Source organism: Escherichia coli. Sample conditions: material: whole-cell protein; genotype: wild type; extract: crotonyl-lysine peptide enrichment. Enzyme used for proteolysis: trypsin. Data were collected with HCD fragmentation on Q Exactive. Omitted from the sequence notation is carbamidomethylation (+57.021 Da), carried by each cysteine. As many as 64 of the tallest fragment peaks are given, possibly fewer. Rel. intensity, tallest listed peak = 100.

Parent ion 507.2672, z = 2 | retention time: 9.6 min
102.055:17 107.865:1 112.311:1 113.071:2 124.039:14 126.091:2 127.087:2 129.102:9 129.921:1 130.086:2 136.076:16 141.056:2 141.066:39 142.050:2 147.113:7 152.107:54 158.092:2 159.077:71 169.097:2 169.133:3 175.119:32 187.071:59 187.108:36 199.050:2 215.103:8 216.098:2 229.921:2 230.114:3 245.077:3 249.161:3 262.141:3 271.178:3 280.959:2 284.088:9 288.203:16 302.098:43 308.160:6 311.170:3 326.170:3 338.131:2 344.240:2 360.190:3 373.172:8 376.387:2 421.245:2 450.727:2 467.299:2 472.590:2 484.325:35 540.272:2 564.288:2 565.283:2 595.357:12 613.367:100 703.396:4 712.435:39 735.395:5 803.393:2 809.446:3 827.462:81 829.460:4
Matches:
1) GEDVEK(cr)LR, 0.99
Modifications: crotonylation on K6
Monoisotopic mass: 1012.5189 Da
Precursor error: +0.9 ppm
Explained intensity: 72%
Observed mass: 1012.520 Da
Annotation:
102.055 imm. E
158.092 y1-NH3
159.077 a2
175.119 y1
187.071 b2
187.108 int DV-CO
215.103 int DV
245.077 int ED
271.178 y2-NH3
284.088 b3-H2O
288.203 y2
302.098 b3
308.160 int EK(cr)-H2O
326.170 int EK(cr)
467.299 y3-NH3
484.325 y3
595.357 y4-H2O
613.367 y4
712.435 y5
809.446 y6-H2O
827.462 y6